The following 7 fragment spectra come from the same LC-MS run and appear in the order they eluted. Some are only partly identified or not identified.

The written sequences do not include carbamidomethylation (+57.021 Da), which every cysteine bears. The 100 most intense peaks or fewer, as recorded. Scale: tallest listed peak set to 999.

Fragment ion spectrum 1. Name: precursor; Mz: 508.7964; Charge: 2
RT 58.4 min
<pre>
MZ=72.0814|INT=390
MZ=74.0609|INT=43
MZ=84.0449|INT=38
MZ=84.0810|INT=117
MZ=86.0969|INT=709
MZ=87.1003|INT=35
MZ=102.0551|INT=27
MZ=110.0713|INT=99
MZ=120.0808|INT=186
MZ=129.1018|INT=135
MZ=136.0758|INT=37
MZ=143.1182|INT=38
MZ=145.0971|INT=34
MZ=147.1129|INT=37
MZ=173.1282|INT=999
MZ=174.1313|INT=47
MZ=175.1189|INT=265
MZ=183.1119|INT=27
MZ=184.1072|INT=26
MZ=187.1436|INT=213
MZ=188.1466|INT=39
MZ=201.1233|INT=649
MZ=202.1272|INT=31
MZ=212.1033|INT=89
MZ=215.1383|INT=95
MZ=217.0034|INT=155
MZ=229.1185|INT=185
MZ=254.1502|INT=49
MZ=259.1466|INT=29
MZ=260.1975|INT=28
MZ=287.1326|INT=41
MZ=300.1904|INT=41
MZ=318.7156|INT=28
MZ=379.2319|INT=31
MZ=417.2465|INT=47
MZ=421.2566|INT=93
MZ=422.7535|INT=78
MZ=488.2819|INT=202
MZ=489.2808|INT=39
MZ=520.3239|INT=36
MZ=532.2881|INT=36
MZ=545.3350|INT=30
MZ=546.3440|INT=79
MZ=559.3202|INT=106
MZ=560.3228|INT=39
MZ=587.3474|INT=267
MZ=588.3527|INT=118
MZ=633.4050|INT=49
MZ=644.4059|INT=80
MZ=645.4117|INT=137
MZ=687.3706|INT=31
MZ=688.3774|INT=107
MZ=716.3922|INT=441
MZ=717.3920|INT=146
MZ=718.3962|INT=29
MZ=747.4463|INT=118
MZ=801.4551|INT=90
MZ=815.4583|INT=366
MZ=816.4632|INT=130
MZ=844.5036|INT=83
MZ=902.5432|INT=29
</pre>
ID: SLVEVALER selected as M+1
Reliability: 0.99
Observed mass: 1015.578 Da (M+1 peak)
Fragment annotation:
72.0814	Imm-V
84.0449	Imm-E-H2O
86.0969	Imm-L/I
87.1003	Imm-L/I isotope
102.0551	Imm-E
173.1282	a2
174.1313	a2 isotope
175.1189	y1
183.1119	b2-H2O
201.1233	b2
202.1272	b2 isotope
229.1185	internal VE
287.1326	y2-NH3
300.1904	b3
417.2465	y3
488.2819	y4
489.2808	y4 isotope
587.3474	y5
588.3527	y5 isotope
716.3922	y6
717.3920	y6 isotope
718.3962	y6 2nd isotope
815.4583	y7
816.4632	y7 isotope

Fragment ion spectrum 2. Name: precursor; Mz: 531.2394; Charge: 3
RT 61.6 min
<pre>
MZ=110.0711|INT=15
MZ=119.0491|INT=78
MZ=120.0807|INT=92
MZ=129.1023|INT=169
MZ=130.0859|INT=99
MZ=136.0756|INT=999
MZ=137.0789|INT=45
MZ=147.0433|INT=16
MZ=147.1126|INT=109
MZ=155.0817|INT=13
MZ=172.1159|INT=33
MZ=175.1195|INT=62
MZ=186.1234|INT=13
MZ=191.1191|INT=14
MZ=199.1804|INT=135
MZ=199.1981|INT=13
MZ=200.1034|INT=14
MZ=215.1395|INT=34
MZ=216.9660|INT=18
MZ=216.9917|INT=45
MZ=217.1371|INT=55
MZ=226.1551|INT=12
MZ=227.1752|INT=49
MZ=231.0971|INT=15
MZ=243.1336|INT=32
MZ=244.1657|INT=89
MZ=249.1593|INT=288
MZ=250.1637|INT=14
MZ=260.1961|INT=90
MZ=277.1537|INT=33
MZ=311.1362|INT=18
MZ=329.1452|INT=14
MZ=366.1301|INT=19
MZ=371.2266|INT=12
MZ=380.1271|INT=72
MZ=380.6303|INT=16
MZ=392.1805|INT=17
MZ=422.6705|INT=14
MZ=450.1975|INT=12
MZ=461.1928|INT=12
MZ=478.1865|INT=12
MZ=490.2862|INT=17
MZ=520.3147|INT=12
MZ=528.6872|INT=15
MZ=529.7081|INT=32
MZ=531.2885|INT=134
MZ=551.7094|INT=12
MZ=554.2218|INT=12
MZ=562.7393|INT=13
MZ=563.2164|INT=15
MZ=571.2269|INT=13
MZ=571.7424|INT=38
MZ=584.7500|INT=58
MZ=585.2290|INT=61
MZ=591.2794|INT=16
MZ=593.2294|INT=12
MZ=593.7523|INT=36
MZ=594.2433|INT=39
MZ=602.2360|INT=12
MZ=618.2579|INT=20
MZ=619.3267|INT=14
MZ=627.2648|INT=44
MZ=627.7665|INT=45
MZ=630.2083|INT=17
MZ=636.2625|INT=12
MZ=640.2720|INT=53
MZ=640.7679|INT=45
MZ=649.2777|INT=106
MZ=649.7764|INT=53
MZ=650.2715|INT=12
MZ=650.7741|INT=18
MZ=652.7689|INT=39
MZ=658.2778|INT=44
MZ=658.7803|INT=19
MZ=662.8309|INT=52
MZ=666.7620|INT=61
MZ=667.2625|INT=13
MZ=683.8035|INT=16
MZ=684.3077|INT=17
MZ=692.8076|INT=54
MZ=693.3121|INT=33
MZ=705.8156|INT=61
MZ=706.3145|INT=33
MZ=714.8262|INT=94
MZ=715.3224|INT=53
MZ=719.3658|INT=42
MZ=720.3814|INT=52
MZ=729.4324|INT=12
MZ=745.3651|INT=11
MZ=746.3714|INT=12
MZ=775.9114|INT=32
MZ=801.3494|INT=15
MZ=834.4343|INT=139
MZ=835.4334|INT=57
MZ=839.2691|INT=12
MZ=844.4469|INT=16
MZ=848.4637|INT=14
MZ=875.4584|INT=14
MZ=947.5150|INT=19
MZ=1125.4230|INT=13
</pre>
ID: YLEGEEITETELK and a calcium ion in place of two protons (+37.947 Da), position not fixed by the fragments
Reliability: 0.90
Observed mass: 1590.696 Da
Fragment annotation:
129.1023	y1-H2O
130.0859	y1-NH3
136.0756	Imm-Y
137.0789	Imm-Y isotope
147.1126	y1
215.1395	internal IT
231.0971	internal TE
243.1336	internal LE
249.1593	a2
250.1637	a2 isotope
260.1961	y2
277.1537	b2
371.2266	y3-H2O
490.2862	y4
584.7500	y10-H2O^2
593.7523	y10^2
619.3267	y5
630.2083	b5
649.2777	y11-H2O^2
649.7764	y11-H2O^2 isotope
658.2778	y11^2
658.7803	y11^2 isotope
705.8156	y12-H2O^2
706.3145	y12-H2O^2 isotope
714.8262	y12^2
715.3224	y12^2 isotope
720.3814	y6

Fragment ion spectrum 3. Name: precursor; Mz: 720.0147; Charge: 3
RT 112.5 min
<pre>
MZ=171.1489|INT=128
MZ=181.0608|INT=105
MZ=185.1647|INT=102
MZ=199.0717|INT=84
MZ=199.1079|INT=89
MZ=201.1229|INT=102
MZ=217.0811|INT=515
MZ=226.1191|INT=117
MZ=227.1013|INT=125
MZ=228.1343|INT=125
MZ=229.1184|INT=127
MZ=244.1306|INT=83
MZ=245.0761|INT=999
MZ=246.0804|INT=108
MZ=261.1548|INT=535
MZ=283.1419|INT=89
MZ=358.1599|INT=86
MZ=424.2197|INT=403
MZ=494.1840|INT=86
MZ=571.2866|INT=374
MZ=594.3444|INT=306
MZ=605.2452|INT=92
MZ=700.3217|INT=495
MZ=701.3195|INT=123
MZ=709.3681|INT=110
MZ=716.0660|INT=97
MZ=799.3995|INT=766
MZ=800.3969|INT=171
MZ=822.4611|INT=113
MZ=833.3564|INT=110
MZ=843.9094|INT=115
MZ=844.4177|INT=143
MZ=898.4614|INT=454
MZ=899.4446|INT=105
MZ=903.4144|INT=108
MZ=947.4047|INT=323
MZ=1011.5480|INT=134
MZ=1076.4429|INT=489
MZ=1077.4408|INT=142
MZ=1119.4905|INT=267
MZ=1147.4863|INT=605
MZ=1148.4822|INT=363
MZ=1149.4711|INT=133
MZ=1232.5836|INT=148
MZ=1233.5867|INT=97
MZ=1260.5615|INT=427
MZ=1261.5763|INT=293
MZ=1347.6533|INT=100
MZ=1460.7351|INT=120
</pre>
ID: DEINPEINEALVVEFYNK, carrying a sodium ion in place of a proton (+21.982 Da) at an undetermined site
Reliability: 0.90
Observed mass: 2157.022 Da
Fragment annotation:
199.1079	internal PE-CO
201.1229	internal VE-CO
217.0811	a2
227.1013	internal PE
228.1343	internal IN
229.1184	internal VE
244.1306	y2-NH3
245.0761	b2
246.0804	b2 isotope
261.1548	y2
358.1599	b3
424.2197	y3
571.2866	y4
700.3217	y5
701.3195	y5 isotope
799.3995	y6
800.3969	y6 isotope
843.9094	y14^2
844.4177	y14^2 isotope
898.4614	y7
1011.5480	y8
1076.4429	b9
1077.4408	b9 isotope
1119.4905	a10
1147.4863	b10
1148.4822	b10 isotope
1260.5615	b11
1347.6533	y11
1460.7351	y12

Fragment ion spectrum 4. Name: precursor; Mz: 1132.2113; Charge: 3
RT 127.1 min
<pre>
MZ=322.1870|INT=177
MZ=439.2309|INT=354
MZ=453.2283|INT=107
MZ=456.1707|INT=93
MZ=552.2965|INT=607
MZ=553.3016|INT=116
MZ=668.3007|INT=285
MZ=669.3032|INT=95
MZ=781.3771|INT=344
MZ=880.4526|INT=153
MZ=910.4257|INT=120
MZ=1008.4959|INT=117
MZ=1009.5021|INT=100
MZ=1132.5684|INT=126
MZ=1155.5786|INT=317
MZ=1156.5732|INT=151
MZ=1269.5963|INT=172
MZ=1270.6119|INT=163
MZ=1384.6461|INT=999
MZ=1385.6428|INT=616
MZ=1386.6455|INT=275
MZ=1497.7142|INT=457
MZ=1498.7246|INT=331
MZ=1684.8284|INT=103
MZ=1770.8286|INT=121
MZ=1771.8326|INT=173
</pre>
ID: AHLMVPQDDINNLYSWLNN[Deamidated]FQVLNDTYR
Reliability: 0.60
Other possibilities: AHLMVPQDDINNLYSWLN[Deamidated]NFQVLNDTYR (prob. 0.30)
Observed mass: 3393.612 Da
Fragment annotation for the leading candidate:
322.1870	b3
439.2309	y3
453.2283	b4
456.1707	internal PQDD
552.2965	b5
553.3016	b5 isotope
668.3007	y5
669.3032	y5 isotope
781.3771	y6
880.4526	y7
1155.5786	y9
1156.5732	y9 isotope
1384.6461	y11
1385.6428	y11 isotope
1386.6455	y11 2nd isotope
1497.7142	y12
1498.7246	y12 isotope
1770.8286	y14
1771.8326	y14 isotope

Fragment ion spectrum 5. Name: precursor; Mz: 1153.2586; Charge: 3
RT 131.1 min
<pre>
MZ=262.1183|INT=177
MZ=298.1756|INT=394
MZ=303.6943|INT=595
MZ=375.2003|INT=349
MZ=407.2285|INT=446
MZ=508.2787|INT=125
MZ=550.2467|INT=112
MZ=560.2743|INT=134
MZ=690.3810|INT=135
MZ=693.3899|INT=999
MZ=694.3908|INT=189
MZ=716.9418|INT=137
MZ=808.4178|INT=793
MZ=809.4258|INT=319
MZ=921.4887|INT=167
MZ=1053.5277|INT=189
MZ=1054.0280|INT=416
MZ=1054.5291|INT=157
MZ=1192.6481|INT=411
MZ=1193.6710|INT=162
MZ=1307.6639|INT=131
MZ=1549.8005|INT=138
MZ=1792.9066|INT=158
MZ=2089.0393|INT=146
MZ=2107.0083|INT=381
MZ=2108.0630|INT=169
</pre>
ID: TTLFNLLTGVYEPSEGSVELDGTLLN[Deamidated]GKTPYK
Reliability: 0.90
Precursor error: -0.4 ppm; Observed mass: 3456.754 Da
Fragment annotation:
262.1183	internal FN
298.1756	b3-H2O
375.2003	internal LFN
407.2285	y3
508.2787	y4
560.2743	b5-NH3
690.3810	b6
693.3899	y6
694.3908	y6 isotope
808.4178	y7
809.4258	y7 isotope
921.4887	y8
1053.5277	y20^2
1054.0280	y20^2 isotope
1054.5291	y20^2 2nd isotope
1192.6481	y11
1307.6639	y12
1549.8005	y14
1792.9066	y17
2089.0393	y20-NH3

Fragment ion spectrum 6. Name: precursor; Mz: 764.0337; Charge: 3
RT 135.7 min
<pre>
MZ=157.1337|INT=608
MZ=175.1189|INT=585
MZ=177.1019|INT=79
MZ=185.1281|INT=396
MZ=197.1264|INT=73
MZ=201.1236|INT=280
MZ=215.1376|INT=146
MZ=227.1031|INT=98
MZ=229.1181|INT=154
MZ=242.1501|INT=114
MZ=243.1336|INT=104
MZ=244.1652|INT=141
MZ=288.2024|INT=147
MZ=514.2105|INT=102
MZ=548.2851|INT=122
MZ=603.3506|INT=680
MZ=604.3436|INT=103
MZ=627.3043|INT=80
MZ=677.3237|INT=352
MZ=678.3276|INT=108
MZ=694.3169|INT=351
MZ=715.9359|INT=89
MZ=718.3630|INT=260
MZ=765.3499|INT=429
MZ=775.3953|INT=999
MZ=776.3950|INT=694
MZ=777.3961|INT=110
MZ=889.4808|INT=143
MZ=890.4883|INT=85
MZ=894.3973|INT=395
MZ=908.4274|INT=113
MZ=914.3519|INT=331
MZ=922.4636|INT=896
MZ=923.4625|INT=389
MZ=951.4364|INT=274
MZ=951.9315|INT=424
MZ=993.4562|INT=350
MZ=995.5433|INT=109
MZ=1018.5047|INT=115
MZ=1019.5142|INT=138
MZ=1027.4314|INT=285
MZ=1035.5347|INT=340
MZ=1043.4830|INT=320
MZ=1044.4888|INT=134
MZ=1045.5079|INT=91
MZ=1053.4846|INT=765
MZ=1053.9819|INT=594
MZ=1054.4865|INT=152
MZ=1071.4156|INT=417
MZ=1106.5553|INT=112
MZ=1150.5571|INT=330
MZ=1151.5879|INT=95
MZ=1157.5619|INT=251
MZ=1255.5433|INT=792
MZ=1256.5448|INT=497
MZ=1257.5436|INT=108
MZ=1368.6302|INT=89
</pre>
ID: ALGFSGDDEIIDIFGDSELVR and a sodium ion in place of a proton (+21.982 Da), position not fixed by the fragments
Reliability: 0.90
Observed mass: 2289.079 Da
Fragment annotation:
157.1337	a2
175.1189	y1
185.1281	b2
201.1236	internal ID-CO
215.1376	internal EI-CO
229.1181	internal ID
242.1501	b3
243.1336	internal EI
603.3506	y5
718.3630	y6
775.3953	y7
776.3950	y7 isotope
777.3961	y7 2nd isotope
914.3519	b9
922.4636	y8
923.4625	y8 isotope
951.4364	y17^2
951.9315	y17^2 isotope
1027.4314	b10
1035.5347	y9
1053.4846	y19^2
1053.9819	y19^2 isotope
1054.4865	y19^2 2nd isotope
1255.5433	b12
1256.5448	b12 isotope
1257.5436	b12 2nd isotope
1368.6302	b13

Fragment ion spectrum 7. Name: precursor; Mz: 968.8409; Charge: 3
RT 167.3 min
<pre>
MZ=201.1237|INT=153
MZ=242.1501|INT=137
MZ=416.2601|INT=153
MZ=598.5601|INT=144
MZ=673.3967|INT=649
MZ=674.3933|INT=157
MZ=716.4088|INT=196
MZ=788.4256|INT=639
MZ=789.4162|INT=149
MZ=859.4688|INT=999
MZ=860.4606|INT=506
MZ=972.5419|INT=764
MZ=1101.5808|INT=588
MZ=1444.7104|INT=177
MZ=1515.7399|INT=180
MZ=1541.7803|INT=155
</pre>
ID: LQLEANDLVFFVADDLEIAN[Deamidated]GSLGALR
Reliability: 0.90
Precursor error: +3.2 ppm; Observed mass: 2903.501 Da
Fragment annotation:
201.1237	internal SL
242.1501	b2
416.2601	y4
673.3967	y7
788.4256	y8
859.4688	y9
972.5419	y10
1101.5808	y11
1444.7104	y14
1515.7399	y15

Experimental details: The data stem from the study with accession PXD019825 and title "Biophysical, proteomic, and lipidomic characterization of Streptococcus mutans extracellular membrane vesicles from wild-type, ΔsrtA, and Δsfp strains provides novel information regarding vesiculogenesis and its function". The sample under study is from Streptococcus mutans serotype C. Experimental condition: material: cytoplasmic membrane; medium: Terleckyj defined medium; genotype: sfp deletion. enzyme=trypsin. Mass spectrometer used: Q Exactive HF.